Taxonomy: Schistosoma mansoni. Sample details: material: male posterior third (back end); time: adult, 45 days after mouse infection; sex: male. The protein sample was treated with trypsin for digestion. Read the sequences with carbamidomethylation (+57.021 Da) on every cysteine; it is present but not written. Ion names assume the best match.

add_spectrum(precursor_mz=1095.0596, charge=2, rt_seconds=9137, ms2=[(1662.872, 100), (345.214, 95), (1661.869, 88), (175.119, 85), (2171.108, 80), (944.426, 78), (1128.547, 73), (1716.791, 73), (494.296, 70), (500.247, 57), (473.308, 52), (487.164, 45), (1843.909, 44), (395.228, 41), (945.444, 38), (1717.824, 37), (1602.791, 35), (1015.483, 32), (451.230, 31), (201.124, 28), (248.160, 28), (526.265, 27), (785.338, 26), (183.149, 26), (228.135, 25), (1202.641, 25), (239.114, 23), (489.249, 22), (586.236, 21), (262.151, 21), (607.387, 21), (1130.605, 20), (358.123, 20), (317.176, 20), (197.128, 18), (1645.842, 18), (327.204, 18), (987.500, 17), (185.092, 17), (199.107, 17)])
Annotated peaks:
- y_2 +TK, 248.160
- y_3 +P, 345.214
- y_4 +K, 473.308
- b_4, 500.247
- b_8, 944.426
- b_9 +A, 1015.483
- b_10 +L, 1128.547
- b_16, 1716.791
- y_3-H2O, 327.204
Possible identities:
- DRIDSEIDALMTGALDKPTK - 0.90
Mods: none; Error: +0.0 ppm; Matched intensity: 31%; Bonds covered: 7 of 19; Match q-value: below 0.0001